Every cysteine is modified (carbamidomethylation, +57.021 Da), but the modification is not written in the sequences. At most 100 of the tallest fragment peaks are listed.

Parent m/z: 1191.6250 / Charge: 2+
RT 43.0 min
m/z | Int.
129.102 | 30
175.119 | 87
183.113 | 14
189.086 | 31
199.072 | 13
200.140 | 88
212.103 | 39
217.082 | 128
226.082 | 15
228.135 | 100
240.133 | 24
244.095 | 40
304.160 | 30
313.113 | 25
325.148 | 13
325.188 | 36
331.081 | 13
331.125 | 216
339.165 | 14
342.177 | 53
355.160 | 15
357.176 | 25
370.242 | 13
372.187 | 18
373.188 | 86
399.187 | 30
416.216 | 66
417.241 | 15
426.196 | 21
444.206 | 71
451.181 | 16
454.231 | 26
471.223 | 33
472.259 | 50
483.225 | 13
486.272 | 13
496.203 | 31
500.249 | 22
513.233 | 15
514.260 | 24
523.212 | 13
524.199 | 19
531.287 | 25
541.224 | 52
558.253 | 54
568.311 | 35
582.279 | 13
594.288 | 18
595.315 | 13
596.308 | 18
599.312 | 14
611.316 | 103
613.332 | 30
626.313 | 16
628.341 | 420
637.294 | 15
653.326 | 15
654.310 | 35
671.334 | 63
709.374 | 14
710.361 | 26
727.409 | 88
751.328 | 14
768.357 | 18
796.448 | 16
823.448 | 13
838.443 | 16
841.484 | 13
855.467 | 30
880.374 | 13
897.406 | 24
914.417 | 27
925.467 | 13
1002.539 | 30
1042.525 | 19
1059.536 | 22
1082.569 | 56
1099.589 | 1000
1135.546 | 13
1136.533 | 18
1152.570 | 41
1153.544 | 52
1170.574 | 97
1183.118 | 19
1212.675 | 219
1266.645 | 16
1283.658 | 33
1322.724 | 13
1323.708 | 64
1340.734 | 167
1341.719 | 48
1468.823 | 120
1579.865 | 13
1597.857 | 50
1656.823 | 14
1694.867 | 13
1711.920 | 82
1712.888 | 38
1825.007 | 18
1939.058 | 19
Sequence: SENINLNEKQIPFQVPNIER
Probability correct: 99%
Not ruled out: -
PTMs: none
Chemical formula: C104H168N30O34
Calculated mass: 2381.2339 Da
Intensity explained: 87%
Measured neutral mass: 2381.235 Da
Stretches of unproven order: S1-E2
Assigned peaks: {"y1": 175.119, "a2": 189.086, "b2-H2O": 199.072, "internal-NI-CO": 200.140, "internal-PN": 212.103, "b2": 217.082, "internal-EN-H2O": 226.082, "internal-NI": 228.135, "internal-EN": 244.095, "y2": 304.160, "b3-H2O": 313.113, "internal-QVP": 325.188, "b3": 331.125, "internal-ENI-H2O": 339.165, "internal-NIN": 342.177, "internal-ENI": 357.176, "internal-KQI": 370.242, "internal-NEK": 372.187, "internal-PFQ": 373.188, "a4": 416.216, "y3": 417.241, "b4-H2O": 426.196, "b4": 444.206, "internal-PNIE": 454.231, "internal-ENIN": 471.223, "internal-PFQV": 472.259, "internal-QIPF": 486.272, "internal-NEKQ": 500.249, "y4-NH3": 514.260, "y4": 531.287, "b5-NH3": 541.224, "b5": 558.253, "y5-NH3": 611.316, "y5": 628.341, "b6-H2O": 653.326, "b6-NH3": 654.310, "b6": 671.334, "y6": 727.409, "b7-NH3": 768.357, "y7-NH3": 838.443, "y7": 855.467, "b8-NH3": 897.406, "b8": 914.417, "y8": 1002.539, "b9": 1042.525, "y9-NH3": 1082.569, "y9": 1099.589, "b10-H2O": 1152.570, "b10-NH3": 1153.544, "b10": 1170.574, "precursor-NH3^2": 1183.118, "y10": 1212.675, "b11-NH3": 1266.645, "b11": 1283.658, "y11-H2O": 1322.724, "y11-NH3": 1323.708, "y11": 1340.734, "y12": 1468.823, "y13-H2O": 1579.865, "y13": 1597.857, "y14-NH3": 1694.867, "y14": 1711.920, "y15": 1825.007, "y16": 1939.058}

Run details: Conditions of this sample: run type: standard. Fragmentation: HCD. These are synthetic peptides, not a digest.